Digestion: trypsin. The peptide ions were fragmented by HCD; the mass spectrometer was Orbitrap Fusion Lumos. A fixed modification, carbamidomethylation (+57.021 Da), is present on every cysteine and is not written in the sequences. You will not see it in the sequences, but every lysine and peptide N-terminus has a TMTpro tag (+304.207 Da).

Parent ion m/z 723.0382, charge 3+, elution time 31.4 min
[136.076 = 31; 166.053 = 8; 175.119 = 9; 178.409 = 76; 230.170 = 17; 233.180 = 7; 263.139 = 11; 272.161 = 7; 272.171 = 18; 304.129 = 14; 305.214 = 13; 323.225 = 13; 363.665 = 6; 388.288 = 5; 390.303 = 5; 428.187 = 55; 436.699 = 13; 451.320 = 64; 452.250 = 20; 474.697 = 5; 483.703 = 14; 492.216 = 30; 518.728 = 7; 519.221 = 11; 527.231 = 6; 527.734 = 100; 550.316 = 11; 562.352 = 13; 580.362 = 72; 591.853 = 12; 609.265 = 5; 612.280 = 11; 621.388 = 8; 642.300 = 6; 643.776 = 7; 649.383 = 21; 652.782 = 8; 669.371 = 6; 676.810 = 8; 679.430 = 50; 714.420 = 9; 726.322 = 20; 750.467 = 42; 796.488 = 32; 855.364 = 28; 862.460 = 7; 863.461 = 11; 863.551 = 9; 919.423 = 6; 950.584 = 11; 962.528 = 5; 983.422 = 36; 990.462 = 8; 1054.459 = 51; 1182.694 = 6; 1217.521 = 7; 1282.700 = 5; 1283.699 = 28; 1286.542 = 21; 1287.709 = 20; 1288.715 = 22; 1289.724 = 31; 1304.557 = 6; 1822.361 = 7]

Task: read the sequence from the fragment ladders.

Precursor neutral mass is 2166.093 Da (m/z 723.0382, charge state 3+).

y ions: C-terminus first, starting mass water plus a proton (19.018):
y1 451.320: +432.302 = K(+304.21)
y2 580.362: +129.042 = E
y3 679.430: +99.068 = V
y4 750.467: +71.037 = A
y5 863.551: +113.084 = L/I
y6 950.584: +87.033 = S
From the final y ion to the full peptide (MH+): 1216.52 = an unassigned stretch

b ions in order from the N-terminus, measured from a proton (1.007):
b1 452.250: +451.243 = M(+15.99) with the terminal +304.21
b2 612.280: +160.030 = C(+57.02)
b3 726.322: +114.042 = N
b4 855.364: +129.042 = E
b5 983.422: +128.058 = Q
b6 1054.459: +71.037 = A
b7 1217.521: +163.062 = Y
b8 1304.557: +87.036 = S

The sequence assigned to this spectrum is M(+15.99)CNEQAYSLAVEK, and its computed mass is 2166.095 Da. Note that the steps do not separate L from I.

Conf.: almost certain
Ions assigned:
* 136.076 = imm(Y)
* 272.161 = internal-SLA
* 305.214 = intact tag
* 451.320 = y1
* 452.250 = b1
* 562.352 = y2-H2O
* 580.362 = y2
* 612.280 = b2
* 679.430 = y3
* 726.322 = b3
* 750.467 = y4
* 855.364 = b4
* 863.551 = y5
* 919.423 = b5-CH4SO
* 950.584 = y6
* 983.422 = b5
* 990.462 = b6-CH4SO
* 1054.459 = b6
* 1217.521 = b7
* 1286.542 = b8-H2O
* 1304.557 = b8